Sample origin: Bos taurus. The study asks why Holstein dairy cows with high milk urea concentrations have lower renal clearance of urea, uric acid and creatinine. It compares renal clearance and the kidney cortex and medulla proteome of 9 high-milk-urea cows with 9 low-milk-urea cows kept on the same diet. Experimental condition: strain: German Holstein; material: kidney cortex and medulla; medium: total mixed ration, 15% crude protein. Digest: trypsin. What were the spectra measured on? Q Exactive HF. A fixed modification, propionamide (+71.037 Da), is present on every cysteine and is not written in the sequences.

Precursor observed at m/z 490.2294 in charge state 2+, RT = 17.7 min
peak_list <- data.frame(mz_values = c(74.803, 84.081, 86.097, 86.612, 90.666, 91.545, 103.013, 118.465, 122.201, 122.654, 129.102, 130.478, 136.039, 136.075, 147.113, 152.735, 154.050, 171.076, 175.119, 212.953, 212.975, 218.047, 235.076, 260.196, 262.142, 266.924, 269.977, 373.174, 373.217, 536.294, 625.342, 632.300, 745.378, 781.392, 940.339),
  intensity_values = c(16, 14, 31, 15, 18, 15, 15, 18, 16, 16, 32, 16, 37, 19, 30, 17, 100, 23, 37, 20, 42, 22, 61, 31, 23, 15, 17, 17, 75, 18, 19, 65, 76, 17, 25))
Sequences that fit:
#1 SM(ox)LGSDPTR: 0.98
Molecular formula: C38H66N12O16S | Monoisotopic mass: 978.4440 Da | Precursor error: +0.2 ppm | Bonds covered: 4 of 8 | Protein match: Transport and Golgi organization protein 2 homolog (TANGO2, Q29RZ5) | Taxon: Bos taurus | Observed mass: 978.444 Da | Order taken from the database: S1-M2, G4-D6, P7-T8
Fragment matches:
* 175.119 = y1
* 373.217 = y3
* 632.300 = y6
* 745.378 = y7
* 235.076 = b2
* 171.076 = b2-CH4SO
* 373.174 = int. LGSD
* 86.097 = immonium L/I